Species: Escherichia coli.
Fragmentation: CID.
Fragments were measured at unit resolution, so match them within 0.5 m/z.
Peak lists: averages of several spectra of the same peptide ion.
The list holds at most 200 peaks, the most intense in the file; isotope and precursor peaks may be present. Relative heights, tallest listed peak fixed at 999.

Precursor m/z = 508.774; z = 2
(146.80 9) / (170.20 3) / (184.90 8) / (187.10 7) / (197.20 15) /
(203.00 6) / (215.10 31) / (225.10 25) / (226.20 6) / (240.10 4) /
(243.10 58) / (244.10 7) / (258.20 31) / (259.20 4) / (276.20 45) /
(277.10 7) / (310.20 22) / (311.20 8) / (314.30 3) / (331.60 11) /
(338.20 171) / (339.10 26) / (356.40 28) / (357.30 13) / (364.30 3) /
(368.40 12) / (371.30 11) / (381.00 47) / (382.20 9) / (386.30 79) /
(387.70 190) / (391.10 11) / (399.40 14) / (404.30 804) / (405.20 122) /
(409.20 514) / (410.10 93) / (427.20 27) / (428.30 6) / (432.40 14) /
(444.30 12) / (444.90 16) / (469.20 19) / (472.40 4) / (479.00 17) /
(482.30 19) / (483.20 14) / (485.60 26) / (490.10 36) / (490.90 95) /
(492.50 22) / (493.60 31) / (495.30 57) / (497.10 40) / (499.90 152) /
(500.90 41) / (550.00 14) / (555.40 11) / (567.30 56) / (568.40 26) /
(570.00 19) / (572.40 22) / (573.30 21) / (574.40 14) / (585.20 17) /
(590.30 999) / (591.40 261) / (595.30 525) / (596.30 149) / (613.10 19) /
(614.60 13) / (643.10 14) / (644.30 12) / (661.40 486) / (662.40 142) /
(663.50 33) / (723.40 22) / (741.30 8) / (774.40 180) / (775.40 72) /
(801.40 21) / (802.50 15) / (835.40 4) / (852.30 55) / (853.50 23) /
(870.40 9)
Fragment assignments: 276.20 y(2); 404.30 y(3); 590.30 y(4); 661.40 y(5); 774.40 y(6); 387.70 y(6)++; 243.10 b(2); 427.20 b(4); 258.20 y(2)-H2O; 386.30 y(3)-H2O; 572.40 y(4)-H2O; 225.10 b(2)-H2O; 338.20 b(3)-H2O; 409.20 b(4)-H2O; 595.30 b(5)-H2O; 723.40 b(6)-H2O; 215.10 a(2); 499.90 prec-H2O++; 405.20 y(3) iso1; 410.10 b(4)-H2O iso1; 428.30 b(4) iso1; 591.40 y(4) iso1; 596.30 b(5)-H2O iso1; 662.40 y(5) iso1; 775.40 y(6) iso1
Candidate peptides: {"ELLAWQEK": "firm, 99%"}
Modified residues: none | Elemental formula: C47H73N11O14 | Calculated mass: 1015.5338 Da | Protein match: Beta-glucuronidase (uidA, P05804) | Residues: 488-495 | Organism: Escherichia coli